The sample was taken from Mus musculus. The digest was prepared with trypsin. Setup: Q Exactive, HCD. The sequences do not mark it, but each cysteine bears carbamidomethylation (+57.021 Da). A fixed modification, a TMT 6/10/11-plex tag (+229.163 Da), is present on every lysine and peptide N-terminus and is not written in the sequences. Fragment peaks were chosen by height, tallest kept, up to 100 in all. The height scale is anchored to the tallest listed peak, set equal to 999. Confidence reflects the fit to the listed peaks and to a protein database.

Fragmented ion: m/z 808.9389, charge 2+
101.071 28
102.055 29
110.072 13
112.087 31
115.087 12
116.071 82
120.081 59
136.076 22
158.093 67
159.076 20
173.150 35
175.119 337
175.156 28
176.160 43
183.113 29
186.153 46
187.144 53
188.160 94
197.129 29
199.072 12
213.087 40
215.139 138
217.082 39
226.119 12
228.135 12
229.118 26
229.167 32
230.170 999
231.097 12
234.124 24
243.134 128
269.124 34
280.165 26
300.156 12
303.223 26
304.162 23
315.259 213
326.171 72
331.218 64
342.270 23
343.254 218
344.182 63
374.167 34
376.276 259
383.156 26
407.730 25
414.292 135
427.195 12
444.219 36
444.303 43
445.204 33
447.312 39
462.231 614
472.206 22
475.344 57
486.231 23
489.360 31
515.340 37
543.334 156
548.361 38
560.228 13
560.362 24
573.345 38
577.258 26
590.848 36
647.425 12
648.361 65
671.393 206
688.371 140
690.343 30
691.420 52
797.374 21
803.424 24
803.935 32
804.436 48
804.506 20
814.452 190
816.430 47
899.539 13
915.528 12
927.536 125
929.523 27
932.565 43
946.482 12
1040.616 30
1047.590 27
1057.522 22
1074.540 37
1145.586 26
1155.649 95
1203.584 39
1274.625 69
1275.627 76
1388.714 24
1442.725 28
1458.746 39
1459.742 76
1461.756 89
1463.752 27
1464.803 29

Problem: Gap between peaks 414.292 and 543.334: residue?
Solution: A residue mass of 129.043, that of glutamate (E), matches the observed gap of 129.042.

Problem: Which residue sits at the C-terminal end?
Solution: Arginine, symbol R.

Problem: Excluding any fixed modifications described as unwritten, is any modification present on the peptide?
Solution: Yes, the peptide bears methylation on E5.

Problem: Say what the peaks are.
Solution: 175.119 [y1], 304.162 [y2], 462.231 [y4], 577.258 [y5], 690.343 [y6], 803.424 [y7], 946.482 [y8], 1074.540 [y9], 1203.584 [y10], 1274.625 [y11], 343.254 [b1], 414.292 [b2], 543.334 [b3], 671.393 [b4], 814.452 [b5], 927.536 [b6], 1040.616 [b7], 1155.649 [b8], 158.093 [y1-17], 374.167 [y3-17], 444.219 [y4-18], 445.204 [y4-17], 560.228 [y5-17], 1057.522 [y9-17], 315.259 [a1], 515.340 [a3], 899.539 [a6], 159.076 [int. AS], 199.072 [int. SE-18], 217.082 [int. SE], 229.118 [int. LD], 300.156 [int. LDA], 472.206 [int. AEQE[+14.0157]], 101.071 [imm. Q], 102.055 [imm. E], 112.087 [imm. R-17], 230.170 [cleaved tag], 1275.627 [y11 isotope]

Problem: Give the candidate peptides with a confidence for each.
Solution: {"IAEQE[+14.0157]LLDASER": "fairly confident, 90%"}

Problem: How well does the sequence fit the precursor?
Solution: The calculated m/z is 808.9383, so the error is +0.8 ppm.

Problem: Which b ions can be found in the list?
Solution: b1, b2, b3, b4, b5, b6, b7 and b8.